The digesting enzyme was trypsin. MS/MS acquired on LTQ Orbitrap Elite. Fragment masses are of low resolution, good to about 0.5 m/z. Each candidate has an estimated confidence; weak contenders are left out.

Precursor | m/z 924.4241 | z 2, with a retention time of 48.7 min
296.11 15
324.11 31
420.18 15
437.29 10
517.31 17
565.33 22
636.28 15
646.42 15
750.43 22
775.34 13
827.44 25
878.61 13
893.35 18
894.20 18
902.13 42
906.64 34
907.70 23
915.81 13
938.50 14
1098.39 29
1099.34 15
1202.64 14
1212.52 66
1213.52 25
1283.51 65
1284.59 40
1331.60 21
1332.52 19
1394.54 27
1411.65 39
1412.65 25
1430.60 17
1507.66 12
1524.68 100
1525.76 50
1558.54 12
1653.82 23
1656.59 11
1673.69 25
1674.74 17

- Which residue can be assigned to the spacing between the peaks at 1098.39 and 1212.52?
  Delta = 114.13; match: asparagine (N) (residue mass 114.04).

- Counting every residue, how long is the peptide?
  14 residues in total.

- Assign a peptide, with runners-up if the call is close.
  (+57.02)-HELQANC(+57.02)YEEVKDR
Confidence: 85%
Next best: H(+57.02)ELQANC(+57.02)YEEVKDR - 5%

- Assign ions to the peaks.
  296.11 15 a2+
324.11 31 b2+
420.18 15 b3-NH3+
437.29 10 b3+
517.31 17 y4+
565.33 22 b4+
636.28 15 b5+
646.42 15 y5+
750.43 22 b6+
775.34 13 y6+
827.44 25 y13++
878.61 13 unknown
893.35 18 b7-NH3+
894.20 18 unknown
902.13 42 unknown
906.64 34 unknown
907.70 23 unknown
915.81 13 unknown
938.50 14 y7+
1098.39 29 y8+
1099.34 15 y8+ isotope
1202.64 14 unknown
1212.52 66 y9+
1213.52 25 y9+ isotope
1283.51 65 y10+
1284.59 40 y10+ isotope
1331.60 21 b10+
1332.52 19 b10+ isotope
1394.54 27 y11-NH3+
1411.65 39 y11+
1412.65 25 y11+ isotope
1430.60 17 b11+
1507.66 12 y12-NH3+
1524.68 100 y12+
1525.76 50 y12+ isotope
1558.54 12 unknown
1653.82 23 y13+
1656.59 11 unknown
1673.69 25 b13+
1674.74 17 b13+ isotope

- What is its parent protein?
  Cofilin 1 (CFL1, A0A8C0RK39), residues 167 to 180.

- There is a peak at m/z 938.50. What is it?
  m/z 938.50 corresponds to y7+, i.e. the last 7 residues (YEEVKDR), charge 1+.

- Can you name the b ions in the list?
  b2, b3, b4, b5, b6, b10, b11 and b13.